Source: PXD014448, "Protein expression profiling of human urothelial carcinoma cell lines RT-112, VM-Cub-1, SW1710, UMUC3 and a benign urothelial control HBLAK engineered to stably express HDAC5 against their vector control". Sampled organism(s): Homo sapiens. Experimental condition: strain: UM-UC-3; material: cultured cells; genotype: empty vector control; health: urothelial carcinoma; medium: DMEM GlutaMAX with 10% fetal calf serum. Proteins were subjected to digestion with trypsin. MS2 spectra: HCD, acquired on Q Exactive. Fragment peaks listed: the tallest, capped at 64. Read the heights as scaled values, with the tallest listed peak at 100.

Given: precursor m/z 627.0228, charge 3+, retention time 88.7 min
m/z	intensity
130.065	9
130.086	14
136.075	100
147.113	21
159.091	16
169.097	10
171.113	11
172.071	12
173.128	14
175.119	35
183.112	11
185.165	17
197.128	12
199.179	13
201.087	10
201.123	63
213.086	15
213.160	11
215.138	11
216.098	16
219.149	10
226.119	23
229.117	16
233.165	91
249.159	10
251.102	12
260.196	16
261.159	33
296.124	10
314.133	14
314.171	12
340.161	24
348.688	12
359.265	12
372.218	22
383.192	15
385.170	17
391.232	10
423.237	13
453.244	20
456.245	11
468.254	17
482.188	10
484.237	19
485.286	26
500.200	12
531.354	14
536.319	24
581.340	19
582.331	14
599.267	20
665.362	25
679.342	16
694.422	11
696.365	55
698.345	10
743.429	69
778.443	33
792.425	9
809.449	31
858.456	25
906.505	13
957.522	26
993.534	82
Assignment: DIKPQNLLVDPDTAVLK
How sure: near certain
Share of listed intensity explained: 40% | Organism: Homo sapiens | Precursor neutral mass: 1878.047 Da | Stretches of unproven order: D1-I2, K3-Q5, P11-D12, T13-A14
Assignments:
130.086 y1-NH3
147.113 y1
201.123 a2
229.117 b2
260.196 y2
296.124 PDT-H2O internal
314.133 PDT internal
340.161 PQN internal
348.688 b6++
359.265 y3
372.218 y7++
385.170 PDTA internal
453.244 PQNL internal
468.254 KPQN internal
484.237 PDTAV internal
531.354 y5
582.331 b5
679.342 b6-NH3
696.365 b6
743.429 y7
792.425 b7-NH3
809.449 b7
858.456 y8
957.522 y9